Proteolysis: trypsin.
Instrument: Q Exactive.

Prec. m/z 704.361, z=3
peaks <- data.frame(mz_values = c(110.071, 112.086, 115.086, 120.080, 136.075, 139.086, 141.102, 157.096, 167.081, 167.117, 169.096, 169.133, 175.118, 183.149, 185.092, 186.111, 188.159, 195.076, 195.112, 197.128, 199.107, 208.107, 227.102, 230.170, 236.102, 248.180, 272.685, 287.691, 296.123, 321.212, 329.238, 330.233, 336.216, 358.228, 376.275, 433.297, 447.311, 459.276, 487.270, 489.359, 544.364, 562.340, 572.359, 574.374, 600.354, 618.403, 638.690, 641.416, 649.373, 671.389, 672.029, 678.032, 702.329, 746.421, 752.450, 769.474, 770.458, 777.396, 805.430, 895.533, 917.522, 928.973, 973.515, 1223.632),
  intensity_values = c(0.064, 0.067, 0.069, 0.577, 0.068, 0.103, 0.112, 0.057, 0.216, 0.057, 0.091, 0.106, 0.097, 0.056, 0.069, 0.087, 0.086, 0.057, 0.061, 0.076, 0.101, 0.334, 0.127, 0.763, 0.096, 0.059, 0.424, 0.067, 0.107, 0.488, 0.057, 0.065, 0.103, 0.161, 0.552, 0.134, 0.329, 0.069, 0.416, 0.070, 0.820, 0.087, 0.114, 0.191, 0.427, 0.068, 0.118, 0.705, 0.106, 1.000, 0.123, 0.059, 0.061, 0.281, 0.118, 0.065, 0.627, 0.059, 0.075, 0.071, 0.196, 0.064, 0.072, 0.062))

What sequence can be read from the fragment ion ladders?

Precursor neutral mass is 2110.061 Da (m/z 704.361, charge state 3+).

y ions: C-terminus first, starting mass water plus a proton (19.018):
y1 376.275: +357.257 = K(+229.16)
y2 447.311: +71.036 = A
y3 544.364: +97.053 = P
y4 641.416: +97.052 = P
From: last y ion; to: whole peptide (MH+); difference: 1469.65 = an unread stretch

In the b series, reading runs from the N-terminus and begins at a proton (1.007):
b1 358.228: +357.221 = Q with the terminal +229.16
b2 487.270: +129.042 = E
b3 600.354: +113.084 = L/I
b4 671.389: +71.035 = A
b5 770.458: +99.069 = V
b6 917.522: +147.064 = F

Between the cleavages of b 917.522 and y 641.416, by the precursor mass: 553.14 = an unread stretch

Reading, N- to C-terminus: [TMT6plex]-QELAVF[gap 553.14]PPAK[TMT6plex] (unresolved stretches are given as masses). I and L are not distinguished.

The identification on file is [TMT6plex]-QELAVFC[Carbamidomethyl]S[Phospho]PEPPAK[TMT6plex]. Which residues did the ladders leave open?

Gap 553.14 -> C[Carbamidomethyl]S[Phospho]PE (553.124)
Its calculated mass is 2110.058 Da, and the precursor gives 2110.061.

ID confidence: very high
Peak labels:
m/z 376.275: y1+ +K[TMT6plex]
m/z 447.311: y2+ +A
m/z 544.364: y3+ +P
m/z 272.685: y3++
m/z 641.416: y4+ +P
m/z 321.212: y4++
m/z 358.228: b1+ +[TMT6plex]-Q
m/z 487.270: b2+ +E
m/z 600.354: b3+ +L
m/z 671.389: b4+ +A
m/z 770.458: b5+ +V
m/z 917.522: b6+ +F
m/z 752.450: b5-H2O+
m/z 330.233: a1+
m/z 459.276: a2+
m/z 572.359: a3+
m/z 141.102: int. PA-CO
m/z 167.117: int. PP-CO
m/z 169.096: int. PA
m/z 195.112: int. PP
m/z 199.107: int. PE-CO
m/z 227.102: int. PE
m/z 120.080: immonium F
m/z 230.170: tag ion